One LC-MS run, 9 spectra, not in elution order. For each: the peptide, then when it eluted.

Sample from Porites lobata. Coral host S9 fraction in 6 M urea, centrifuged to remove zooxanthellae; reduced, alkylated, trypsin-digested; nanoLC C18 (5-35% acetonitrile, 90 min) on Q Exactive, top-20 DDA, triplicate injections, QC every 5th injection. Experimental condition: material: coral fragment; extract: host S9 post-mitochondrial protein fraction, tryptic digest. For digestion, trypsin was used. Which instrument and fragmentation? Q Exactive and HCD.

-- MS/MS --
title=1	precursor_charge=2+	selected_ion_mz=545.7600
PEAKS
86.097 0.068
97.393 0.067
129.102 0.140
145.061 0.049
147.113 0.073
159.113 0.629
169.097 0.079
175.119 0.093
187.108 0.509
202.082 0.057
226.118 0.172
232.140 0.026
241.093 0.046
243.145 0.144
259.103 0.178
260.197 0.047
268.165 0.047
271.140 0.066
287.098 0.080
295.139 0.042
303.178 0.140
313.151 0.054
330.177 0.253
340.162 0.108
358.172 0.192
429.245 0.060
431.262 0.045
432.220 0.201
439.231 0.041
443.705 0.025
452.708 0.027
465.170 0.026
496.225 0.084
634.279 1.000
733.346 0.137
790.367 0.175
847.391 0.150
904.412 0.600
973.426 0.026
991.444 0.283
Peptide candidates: {"VSGGGVSDEAGR": 0.99}
Ions assigned:
* 175.119 = y(1)
* 232.140 = y(2)
* 303.178 = y(3)
* 432.220 = y(4)
* 634.279 = y(6)
* 733.346 = y(7)
* 790.367 = y(8)
* 847.391 = y(9)
* 904.412 = y(10)
* 452.708 = y(10)^2
* 991.444 = y(11)
* 496.225 = y(11)^2
* 187.108 = b(2)
* 358.172 = b(5)
* 443.705 = y(10)-H2O^2
* 973.426 = y(11)-H2O
* 169.097 = b(2)-H2O
* 226.118 = b(3)-H2O
* 340.162 = b(5)-H2O
* 439.231 = b(6)-H2O
* 159.113 = a(2)
* 330.177 = a(5)
* 145.061 = int SG
* 202.082 = int SGG
* 259.103 = int SGGG
* 271.140 = int GGGV
Elution time: 19.4 minutes

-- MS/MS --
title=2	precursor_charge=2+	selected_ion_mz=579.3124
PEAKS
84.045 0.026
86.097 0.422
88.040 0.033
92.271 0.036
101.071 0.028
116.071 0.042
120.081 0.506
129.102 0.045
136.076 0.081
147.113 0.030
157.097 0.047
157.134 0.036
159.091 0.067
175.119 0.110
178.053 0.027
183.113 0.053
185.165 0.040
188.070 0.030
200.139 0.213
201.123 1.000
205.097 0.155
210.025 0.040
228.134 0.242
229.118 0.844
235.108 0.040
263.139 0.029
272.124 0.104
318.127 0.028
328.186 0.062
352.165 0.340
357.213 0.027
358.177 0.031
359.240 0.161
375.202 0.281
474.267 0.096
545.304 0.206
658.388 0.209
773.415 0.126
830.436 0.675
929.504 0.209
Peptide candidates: {"DLVGDLADAIR": 0.99}
Ions assigned:
* 175.119 = y(1)
* 359.240 = y(3)
* 474.267 = y(4)
* 545.304 = y(5)
* 658.388 = y(6)
* 773.415 = y(7)
* 830.436 = y(8)
* 929.504 = y(9)
* 229.118 = b(2)
* 328.186 = b(3)
* 88.040 = a(1)
* 201.123 = a(2)
* 129.102 = int VG-CO
* 157.097 = int VG
* 272.124 = int VGD
* 86.097 = imm(L/I)
Elution time: 78.1 minutes

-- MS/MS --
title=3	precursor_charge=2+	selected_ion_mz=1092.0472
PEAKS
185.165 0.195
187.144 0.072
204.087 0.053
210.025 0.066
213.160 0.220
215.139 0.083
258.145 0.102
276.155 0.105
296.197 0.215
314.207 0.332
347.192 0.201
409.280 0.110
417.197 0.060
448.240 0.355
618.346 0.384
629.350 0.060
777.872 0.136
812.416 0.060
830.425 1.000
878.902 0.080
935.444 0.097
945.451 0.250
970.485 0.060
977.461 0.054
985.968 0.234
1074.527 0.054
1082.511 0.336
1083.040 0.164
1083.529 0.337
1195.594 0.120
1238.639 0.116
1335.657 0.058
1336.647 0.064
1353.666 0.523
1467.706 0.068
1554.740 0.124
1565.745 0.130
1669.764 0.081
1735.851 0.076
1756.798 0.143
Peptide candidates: {"VITLSDSNGTIHDPDGITAEK": 0.99}
Ions assigned:
* 276.155 = y(2)
* 347.192 = y(3)
* 448.240 = y(4)
* 618.346 = y(6)
* 945.451 = y(9)
* 1082.511 = y(10)
* 1195.594 = y(11)
* 1467.706 = y(14)
* 1554.740 = y(15)
* 777.872 = y(15)^2
* 1669.764 = y(16)
* 1756.798 = y(17)
* 878.902 = y(17)^2
* 935.444 = y(18)^2
* 985.968 = y(19)^2
* 213.160 = b(2)
* 314.207 = b(3)
* 629.350 = b(6)
* 830.425 = b(8)
* 1238.639 = b(12)
* 1353.666 = b(13)
* 1565.745 = b(15)
* 1735.851 = b(17)
* 258.145 = y(2)-H2O
* 977.461 = y(19)-NH3^2
* 296.197 = b(3)-H2O
* 409.280 = b(4)-H2O
* 812.416 = b(8)-H2O
* 970.485 = b(10)-H2O
* 1335.657 = b(13)-H2O
* 1336.647 = b(13)-NH3
* 185.165 = a(2)
* 1083.040 = p-H2O^2
* 1083.529 = p-NH3^2
* 187.144 = int IT-CO
* 215.139 = int IT
* 417.197 = int TLSD
Elution time: 49.2 minutes

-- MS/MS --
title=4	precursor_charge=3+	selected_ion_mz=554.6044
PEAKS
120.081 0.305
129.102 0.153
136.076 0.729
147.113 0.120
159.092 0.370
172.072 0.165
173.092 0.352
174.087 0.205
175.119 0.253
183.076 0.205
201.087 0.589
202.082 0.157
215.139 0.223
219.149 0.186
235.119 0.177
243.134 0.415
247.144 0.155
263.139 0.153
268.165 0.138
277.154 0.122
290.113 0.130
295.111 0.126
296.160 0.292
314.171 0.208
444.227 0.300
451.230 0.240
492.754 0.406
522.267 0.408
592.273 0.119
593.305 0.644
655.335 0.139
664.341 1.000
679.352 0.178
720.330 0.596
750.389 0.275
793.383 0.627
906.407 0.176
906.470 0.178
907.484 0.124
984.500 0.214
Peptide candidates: {"NGYELTPHAAANFTR": 0.99}
Ions assigned:
* 175.119 = y(1)
* 679.352 = y(6)
* 750.389 = y(7)
* 444.227 = y(8)^2
* 984.500 = y(9)
* 492.754 = y(9)^2
* 664.341 = y(12)^2
* 172.072 = b(2)
* 655.335 = y(12)-H2O^2
* 120.081 = imm(F)
* 136.076 = imm(Y)
Probable second peptide in the scan: EALEAAAFER, 2+, precursor 553.78. Ions: b(2) 201.087, b(3) 314.171, y(3) 451.230, y(4) 522.267, y(5) 593.305, y(7) 793.383, y(8) 906.470
Elution time: 47.8 minutes

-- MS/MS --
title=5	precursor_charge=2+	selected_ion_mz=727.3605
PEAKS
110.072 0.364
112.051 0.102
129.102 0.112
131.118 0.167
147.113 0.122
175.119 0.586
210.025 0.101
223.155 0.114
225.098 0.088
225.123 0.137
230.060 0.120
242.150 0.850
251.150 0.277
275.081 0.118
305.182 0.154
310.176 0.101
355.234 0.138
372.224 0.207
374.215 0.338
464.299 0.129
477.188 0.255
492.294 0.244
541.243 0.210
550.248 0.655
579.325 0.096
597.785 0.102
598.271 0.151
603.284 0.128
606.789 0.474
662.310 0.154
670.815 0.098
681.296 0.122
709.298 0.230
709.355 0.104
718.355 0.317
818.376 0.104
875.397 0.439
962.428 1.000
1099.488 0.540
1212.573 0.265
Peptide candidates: {"IQIHSGSQGGDAQR": 0.99}
Ions assigned:
* 175.119 = y(1)
* 374.215 = y(3)
* 603.284 = y(6)
* 818.376 = y(8)
* 875.397 = y(9)
* 962.428 = y(10)
* 1099.488 = y(11)
* 550.248 = y(11)^2
* 1212.573 = y(12)
* 606.789 = y(12)^2
* 670.815 = y(13)^2
* 242.150 = b(2)
* 355.234 = b(3)
* 492.294 = b(4)
* 579.325 = b(5)
* 541.243 = y(11)-H2O^2
* 597.785 = y(12)-H2O^2
* 598.271 = y(12)-NH3^2
* 662.310 = y(13)-NH3^2
* 225.123 = b(2)-NH3
* 464.299 = a(4)
* 718.355 = p-H2O^2
* 223.155 = int IH-CO
* 225.098 = int HS
* 251.150 = int IH
* 110.072 = imm(H)
Elution time: 20.5 minutes

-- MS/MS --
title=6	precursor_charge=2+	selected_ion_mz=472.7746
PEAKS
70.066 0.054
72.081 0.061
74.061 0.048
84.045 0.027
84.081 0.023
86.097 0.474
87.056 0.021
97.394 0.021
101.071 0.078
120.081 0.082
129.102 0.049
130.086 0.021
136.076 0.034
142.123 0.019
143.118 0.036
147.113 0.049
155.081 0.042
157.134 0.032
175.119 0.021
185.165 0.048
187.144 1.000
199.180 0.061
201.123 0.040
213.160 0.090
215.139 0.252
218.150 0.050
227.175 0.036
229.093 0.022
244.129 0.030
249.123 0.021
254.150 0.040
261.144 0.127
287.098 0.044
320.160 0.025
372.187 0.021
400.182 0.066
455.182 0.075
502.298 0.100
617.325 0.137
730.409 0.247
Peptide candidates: {"TLIDGNIAK": 0.99}
Ions assigned:
* 147.113 = y(1)
* 218.150 = y(2)
* 502.298 = y(5)
* 617.325 = y(6)
* 730.409 = y(7)
* 215.139 = b(2)
* 129.102 = y(1)-H2O
* 130.086 = y(1)-NH3
* 201.123 = y(2)-NH3
* 74.061 = a(1)
* 187.144 = a(2)
* 199.180 = int LI-CO
* 227.175 = int LI
* 287.098 = int DGN
* 400.182 = int IDGN
* 84.081 = imm(K-NH3)
* 86.097 = imm(L/I)
* 87.056 = imm(N)
Elution time: 41.3 minutes

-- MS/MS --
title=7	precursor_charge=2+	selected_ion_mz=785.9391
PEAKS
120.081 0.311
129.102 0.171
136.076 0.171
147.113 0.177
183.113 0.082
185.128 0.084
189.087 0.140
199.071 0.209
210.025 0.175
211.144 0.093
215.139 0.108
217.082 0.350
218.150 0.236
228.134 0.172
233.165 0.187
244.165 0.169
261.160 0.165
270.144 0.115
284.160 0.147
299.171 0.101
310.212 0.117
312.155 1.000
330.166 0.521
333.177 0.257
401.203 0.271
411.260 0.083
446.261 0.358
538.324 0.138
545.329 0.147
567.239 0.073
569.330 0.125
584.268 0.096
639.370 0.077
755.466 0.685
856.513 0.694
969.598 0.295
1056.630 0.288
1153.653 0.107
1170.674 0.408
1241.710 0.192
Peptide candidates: {"DTLANSITPLVIDAK": 0.99}
Ions assigned:
* 147.113 = y(1)
* 218.150 = y(2)
* 333.177 = y(3)
* 446.261 = y(4)
* 545.329 = y(5)
* 755.466 = y(7)
* 856.513 = y(8)
* 969.598 = y(9)
* 1056.630 = y(10)
* 1170.674 = y(11)
* 1241.710 = y(12)
* 217.082 = b(2)
* 330.166 = b(3)
* 401.203 = b(4)
* 129.102 = y(1)-H2O
* 1153.653 = y(11)-NH3
* 199.071 = b(2)-H2O
* 312.155 = b(3)-H2O
* 584.268 = b(6)-H2O
* 189.087 = a(2)
* 185.128 = int LA
* 211.144 = int PL
* 215.139 = int TL
* 299.171 = int LAN
* 310.212 = int PLV
* 411.260 = int TPLV
* 538.324 = int PLVID
Elution time: 69.7 minutes

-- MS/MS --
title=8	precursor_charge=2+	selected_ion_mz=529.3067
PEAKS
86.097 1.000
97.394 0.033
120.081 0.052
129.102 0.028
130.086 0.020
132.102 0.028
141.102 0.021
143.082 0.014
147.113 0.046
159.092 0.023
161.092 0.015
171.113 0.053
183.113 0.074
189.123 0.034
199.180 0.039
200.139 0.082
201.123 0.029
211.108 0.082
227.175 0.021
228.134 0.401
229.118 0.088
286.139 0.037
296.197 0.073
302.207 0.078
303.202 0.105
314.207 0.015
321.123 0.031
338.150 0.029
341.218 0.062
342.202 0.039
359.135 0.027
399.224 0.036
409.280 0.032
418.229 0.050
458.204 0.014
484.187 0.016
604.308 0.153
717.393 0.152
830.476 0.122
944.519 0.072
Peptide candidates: {"INILWDGVK": 0.99}
Ions assigned:
* 147.113 = y(1)
* 303.202 = y(3)
* 418.229 = y(4)
* 604.308 = y(5)
* 717.393 = y(6)
* 830.476 = y(7)
* 944.519 = y(8)
* 228.134 = b(2)
* 341.218 = b(3)
* 129.102 = y(1)-H2O
* 130.086 = y(1)-NH3
* 211.108 = b(2)-NH3
* 200.139 = a(2)
* 199.180 = int IL-CO
* 227.175 = int IL
* 359.135 = int WDG
* 458.204 = int WDGV
* 86.097 = imm(L/I)
* 159.092 = imm(W)
Elution time: 65.7 minutes

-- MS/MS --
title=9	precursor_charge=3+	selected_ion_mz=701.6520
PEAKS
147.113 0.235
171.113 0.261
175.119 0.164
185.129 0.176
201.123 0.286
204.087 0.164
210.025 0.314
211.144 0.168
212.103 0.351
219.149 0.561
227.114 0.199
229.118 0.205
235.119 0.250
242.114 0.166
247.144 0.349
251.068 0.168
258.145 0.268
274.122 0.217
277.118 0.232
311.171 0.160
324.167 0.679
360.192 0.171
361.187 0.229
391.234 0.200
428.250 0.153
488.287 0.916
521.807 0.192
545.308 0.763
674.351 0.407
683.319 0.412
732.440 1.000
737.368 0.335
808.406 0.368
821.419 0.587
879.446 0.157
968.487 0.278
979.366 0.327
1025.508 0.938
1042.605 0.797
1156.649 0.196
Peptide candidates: {"IC[Carbamidomethyl]TASEDSDVGFFEGPPFK": 0.99}
Ions assigned:
* 147.113 = y(1)
* 391.234 = y(3)
* 488.287 = y(4)
* 545.308 = y(5)
* 674.351 = y(6)
* 821.419 = y(7)
* 968.487 = y(8)
* 1025.508 = y(9)
* 274.122 = b(2)
* 979.366 = b(9)
Elution time: 72.4 minutes